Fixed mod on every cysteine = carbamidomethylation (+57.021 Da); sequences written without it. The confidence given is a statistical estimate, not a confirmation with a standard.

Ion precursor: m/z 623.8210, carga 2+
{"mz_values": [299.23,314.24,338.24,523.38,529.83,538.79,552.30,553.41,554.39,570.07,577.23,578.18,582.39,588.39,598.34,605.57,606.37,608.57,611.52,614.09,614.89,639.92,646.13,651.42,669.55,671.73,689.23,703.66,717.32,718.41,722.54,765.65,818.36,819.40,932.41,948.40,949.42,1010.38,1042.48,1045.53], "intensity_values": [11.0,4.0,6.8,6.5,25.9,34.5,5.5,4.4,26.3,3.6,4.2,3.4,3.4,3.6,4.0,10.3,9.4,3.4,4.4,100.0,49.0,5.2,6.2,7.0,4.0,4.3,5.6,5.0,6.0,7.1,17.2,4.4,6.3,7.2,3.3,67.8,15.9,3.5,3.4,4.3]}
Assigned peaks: y8 = 948.40 | y9²⁺ = 538.79 | b3 = 299.23 | b6 = 598.34 | y9-H2O²⁺ = 529.83 | y8+i = 949.42
Best match: GIQPTTEEIMK (confidence 90%)
Elemental formula: C53H91N13O19S
Calculated mass: 1245.6275 Da
Precursor mass error: -0.0 ppm
Matched intensity: 31%
Bonds covered: 3 of 10
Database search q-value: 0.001
Precursor neutral mass: 1245.627 Da

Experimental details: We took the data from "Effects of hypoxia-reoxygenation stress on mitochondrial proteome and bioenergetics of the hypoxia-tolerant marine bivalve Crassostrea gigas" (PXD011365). Species of origin: Magallana gigas. Experimental condition: material: gill mitochondria; extract: phosphoprotein-enriched mitochondrial proteins. The digest was prepared with trypsin. MS2 resolution: low (0.5 m/z tolerance).